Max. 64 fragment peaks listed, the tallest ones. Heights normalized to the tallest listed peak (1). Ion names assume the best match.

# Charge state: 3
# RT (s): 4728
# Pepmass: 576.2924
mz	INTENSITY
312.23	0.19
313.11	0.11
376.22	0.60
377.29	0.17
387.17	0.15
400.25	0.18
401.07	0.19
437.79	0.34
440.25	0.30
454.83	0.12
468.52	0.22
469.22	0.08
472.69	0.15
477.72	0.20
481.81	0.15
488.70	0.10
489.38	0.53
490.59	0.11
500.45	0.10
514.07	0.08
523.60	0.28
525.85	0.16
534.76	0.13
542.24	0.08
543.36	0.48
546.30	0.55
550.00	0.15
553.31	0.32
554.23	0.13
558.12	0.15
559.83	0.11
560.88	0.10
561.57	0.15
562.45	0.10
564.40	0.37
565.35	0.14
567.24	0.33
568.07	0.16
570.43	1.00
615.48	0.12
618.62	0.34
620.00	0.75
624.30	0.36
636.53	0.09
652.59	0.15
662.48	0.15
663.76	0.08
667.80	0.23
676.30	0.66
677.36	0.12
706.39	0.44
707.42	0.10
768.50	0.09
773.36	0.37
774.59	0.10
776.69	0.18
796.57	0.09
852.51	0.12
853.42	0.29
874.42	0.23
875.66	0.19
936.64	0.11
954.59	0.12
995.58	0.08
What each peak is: 312.23: y2; 440.25: y3; 553.31: y4; 624.30: y5; 773.36: y6; 387.17: y6²⁺; 874.42: y7; 437.79: y7²⁺; 543.36: b3; 706.39: b4; 853.42: b5; 954.59: b6; 477.72: b6²⁺; 570.43: p-H2O³⁺; 554.23: y4 M+1; 707.42: b4 M+1
Suggested sequence: (+229.16)-ALEYFTC(+45.99)ALQHR
Estimated confidence: secure, 99%
PTMs: a TMT 6/10/11-plex tag on the N-terminus and methylthio (MMTS) blocking on C7 | Chemical formula: C74[13C]4H120N19[15N]O20S2 | Monoisotopic mass: 1725.8534 Da | Explained intensity: 35% | Cleavages seen: 8 of 11 | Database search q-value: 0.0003 | Source protein: Superkiller complex protein 3 (SKIC3, Q6PGP7) | Location: 699-710 | Neutral mass: 1725.855 Da | Stretches of unproven order: A1-E3, H11-R12

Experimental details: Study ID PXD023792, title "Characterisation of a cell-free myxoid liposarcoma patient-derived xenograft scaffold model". The sample comes from Homo sapiens. Recorded for this sample: material: decellularised tumour scaffold; clinical group: myxoid liposarcoma. Cleavage enzyme: trypsin. Spectra were recorded on Orbitrap Fusion using CID fragmentation. Fragment m/z values are accurate only to about 0.5.